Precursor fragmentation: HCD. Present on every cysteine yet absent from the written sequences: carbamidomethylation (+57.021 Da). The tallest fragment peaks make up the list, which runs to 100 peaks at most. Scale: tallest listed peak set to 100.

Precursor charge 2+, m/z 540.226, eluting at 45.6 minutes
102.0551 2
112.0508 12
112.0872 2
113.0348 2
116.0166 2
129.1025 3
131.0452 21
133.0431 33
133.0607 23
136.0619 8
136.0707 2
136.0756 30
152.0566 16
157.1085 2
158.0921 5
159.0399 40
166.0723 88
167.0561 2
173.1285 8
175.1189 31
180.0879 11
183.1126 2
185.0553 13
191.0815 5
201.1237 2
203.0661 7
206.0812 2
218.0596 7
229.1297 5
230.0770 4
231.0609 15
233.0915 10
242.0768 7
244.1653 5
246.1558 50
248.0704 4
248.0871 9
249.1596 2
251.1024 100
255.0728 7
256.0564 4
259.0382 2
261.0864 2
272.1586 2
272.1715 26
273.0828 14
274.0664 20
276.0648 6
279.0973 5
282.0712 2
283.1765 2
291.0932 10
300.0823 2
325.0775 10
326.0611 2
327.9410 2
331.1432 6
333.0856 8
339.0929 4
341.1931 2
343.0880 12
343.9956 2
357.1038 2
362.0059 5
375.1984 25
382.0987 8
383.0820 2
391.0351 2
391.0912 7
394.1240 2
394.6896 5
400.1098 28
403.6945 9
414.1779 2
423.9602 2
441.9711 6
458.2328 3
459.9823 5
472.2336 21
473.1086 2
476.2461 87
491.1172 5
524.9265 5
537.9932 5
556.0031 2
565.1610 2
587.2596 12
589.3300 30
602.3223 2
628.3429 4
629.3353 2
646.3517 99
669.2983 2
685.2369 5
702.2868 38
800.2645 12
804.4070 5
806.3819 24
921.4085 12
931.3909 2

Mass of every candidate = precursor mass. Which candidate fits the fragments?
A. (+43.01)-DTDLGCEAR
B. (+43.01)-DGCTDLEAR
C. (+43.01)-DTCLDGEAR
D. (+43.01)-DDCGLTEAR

D, (+43.01)-DDCGLTEAR. Matched b and y ions per candidate: 5 for A, 5 for B, 5 for C and 12 for D.

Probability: 99%
Ion assignments: 102.0551 imm(E); 112.0872 imm(R-17); 131.0452 a1; 133.0431 imm(C(cam)); 157.1085 y1-18; 158.0921 y1-17; 159.0399 b1; 175.1189 y1; 229.1297 y2-17; 246.1558 y2; 256.0564 b2-18; 272.1586 int(GLT); 274.0664 b2; 331.1432 int(CGL); 333.0856 int(DCG); 375.1984 y3; 394.6896 y7-18^2+; 403.6945 y7^2+; 458.2328 y4-18; 473.1086 b4-18; 476.2461 y4; 491.1172 b4; 589.3300 y5; 628.3429 y6-18; 646.3517 y6; 806.3819 y7; 921.4085 y8